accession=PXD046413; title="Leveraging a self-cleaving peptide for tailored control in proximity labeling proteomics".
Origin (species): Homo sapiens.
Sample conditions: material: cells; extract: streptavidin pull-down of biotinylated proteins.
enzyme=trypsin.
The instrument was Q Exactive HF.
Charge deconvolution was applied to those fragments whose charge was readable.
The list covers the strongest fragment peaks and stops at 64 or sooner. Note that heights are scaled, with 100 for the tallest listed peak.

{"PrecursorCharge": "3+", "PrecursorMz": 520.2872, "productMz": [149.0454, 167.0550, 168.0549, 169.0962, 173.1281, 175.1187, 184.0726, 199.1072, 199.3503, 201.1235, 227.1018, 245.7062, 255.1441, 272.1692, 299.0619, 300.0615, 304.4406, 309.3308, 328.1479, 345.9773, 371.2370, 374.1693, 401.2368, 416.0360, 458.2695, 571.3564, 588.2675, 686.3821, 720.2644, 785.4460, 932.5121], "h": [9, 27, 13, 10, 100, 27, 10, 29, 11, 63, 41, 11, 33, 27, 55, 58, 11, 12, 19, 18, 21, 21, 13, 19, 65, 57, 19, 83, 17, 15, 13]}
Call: SIVTPEFVDLSVPR, 99%
Modifications: none | Molecular formula: C71H115N17O22 | Mass error: -0.3 ppm | Explained intensity: 68% | Bonds covered: 10 of 13 | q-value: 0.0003 | Protein match: Protein AHNAK2 (AHNAK2, Q8IVF2) | Residues: 5481-5494 | Taxon: Homo sapiens
Fragment ions:
175.1187	y1
272.1692	y2
371.2370	y3
458.2695	y4
571.3564	y5
686.3821	y6
785.4460	y7
932.5121	y8
201.1235	b2
401.2368	b4
255.1441	y2-NH3
173.1281	a2
199.1072	internal-TP
227.1018	internal-PE
328.1479	internal-TPE
374.1693	internal-PEF